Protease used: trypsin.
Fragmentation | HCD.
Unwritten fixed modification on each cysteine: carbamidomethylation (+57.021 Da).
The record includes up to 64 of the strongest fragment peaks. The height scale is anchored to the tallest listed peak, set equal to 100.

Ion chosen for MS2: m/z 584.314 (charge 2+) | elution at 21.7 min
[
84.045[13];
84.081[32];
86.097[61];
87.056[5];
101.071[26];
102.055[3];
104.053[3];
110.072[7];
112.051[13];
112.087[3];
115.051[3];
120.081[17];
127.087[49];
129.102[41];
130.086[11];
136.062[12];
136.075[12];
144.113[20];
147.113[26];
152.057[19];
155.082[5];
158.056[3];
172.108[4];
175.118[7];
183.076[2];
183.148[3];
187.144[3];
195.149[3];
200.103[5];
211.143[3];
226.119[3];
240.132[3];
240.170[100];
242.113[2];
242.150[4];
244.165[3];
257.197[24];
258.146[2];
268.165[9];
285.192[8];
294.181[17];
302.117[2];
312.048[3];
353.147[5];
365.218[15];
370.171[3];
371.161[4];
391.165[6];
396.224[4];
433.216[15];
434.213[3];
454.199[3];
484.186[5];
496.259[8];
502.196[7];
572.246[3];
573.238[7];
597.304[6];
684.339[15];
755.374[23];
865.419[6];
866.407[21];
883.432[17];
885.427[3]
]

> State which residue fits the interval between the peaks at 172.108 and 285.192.
The gap amounts to 113.084; the matching residue is leucine or isoleucine (L/I) at residue mass 113.084.

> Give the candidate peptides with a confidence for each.
(+43.01)-KIQASTMAFK
Match probability: 0.99

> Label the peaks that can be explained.
imm Q-NH3	84.045
imm K-NH3	84.081
imm L/I	86.097
imm Q	101.071
imm M	104.053
imm F	120.081
y_1-H2O	129.102
y_1-NH3	130.086
a_1	144.113
y_1	147.113
b_1	172.108
internal-QA	200.103
internal-IQ	242.150
a_2	257.197
b_2-NH3	268.165
b_2	285.192
y_2	294.181
y_3	365.218
internal-ASTM	391.165
b_3-NH3	396.224
y_8-H2O 2+	433.216
y_4	496.259
y_5	597.304
y_6	684.339
y_7	755.374
y_8-H2O	865.419
y_8-NH3	866.407
y_8	883.432

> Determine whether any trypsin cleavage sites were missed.
The chain stayed uncut after K1, which makes 1.